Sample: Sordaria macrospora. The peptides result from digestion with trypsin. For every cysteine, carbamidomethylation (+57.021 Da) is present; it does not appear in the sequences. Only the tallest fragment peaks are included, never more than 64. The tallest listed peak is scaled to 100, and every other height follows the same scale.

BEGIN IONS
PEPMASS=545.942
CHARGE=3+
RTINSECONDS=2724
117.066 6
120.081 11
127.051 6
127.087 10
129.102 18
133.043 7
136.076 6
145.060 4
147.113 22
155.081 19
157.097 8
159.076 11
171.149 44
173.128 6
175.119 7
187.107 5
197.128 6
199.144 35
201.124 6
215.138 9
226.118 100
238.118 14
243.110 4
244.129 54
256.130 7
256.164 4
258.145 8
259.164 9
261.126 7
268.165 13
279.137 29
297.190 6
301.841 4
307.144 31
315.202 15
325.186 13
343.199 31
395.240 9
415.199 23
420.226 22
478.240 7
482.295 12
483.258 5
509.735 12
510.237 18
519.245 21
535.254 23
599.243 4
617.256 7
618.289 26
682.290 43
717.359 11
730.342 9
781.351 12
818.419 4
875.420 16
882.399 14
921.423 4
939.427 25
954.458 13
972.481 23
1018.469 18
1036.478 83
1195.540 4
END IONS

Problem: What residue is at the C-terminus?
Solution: K, that is, lysine.

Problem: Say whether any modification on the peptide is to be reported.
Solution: Yes, record oxidation on M12.

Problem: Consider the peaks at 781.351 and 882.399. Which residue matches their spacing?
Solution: Difference 101.048, in line with threonine (T) (residue mass 101.048).

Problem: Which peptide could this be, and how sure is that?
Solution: GSVVVGTPGTVM[Oxidation]DLCK
Confidence: 99%

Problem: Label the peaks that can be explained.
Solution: {"y1": 147.113, "y2": 307.144, "y3": 420.226, "y4": 535.254, "y5": 682.290, "y6": 781.351, "y7": 882.399, "y8": 939.427, "y9": 1036.478, "b2": 145.060, "b3": 244.129, "b4": 343.199, "y1-H2O": 129.102, "y5-CH4SO": 618.289, "y6-CH4SO": 717.359, "y8-H2O": 921.423, "y9-CH4SO": 972.481, "y9-H2O": 1018.469, "y9-H2O^2+": 509.735, "b2-H2O": 127.051, "b3-H2O": 226.118, "b4-H2O": 325.186, "a2": 117.066, "a4": 315.202, "internal-PG-CO": 127.087, "internal-PG": 155.081, "internal-VG": 157.097, "internal-GT": 159.076, "internal-VV-CO": 171.149, "internal-TV-CO": 173.128, "internal-SV": 187.107, "internal-VV": 199.144, "internal-TV": 201.124, "internal-GTP-H2O": 238.118, "internal-GTP": 256.130, "internal-VVG": 256.164, "internal-VGT": 258.145, "internal-PGTVM[Oxidation]D": 617.256, "immonium C(cam)": 133.043}

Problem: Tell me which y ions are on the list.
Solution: y1, y2, y3, y4, y5, y6, y7, y8 and y9.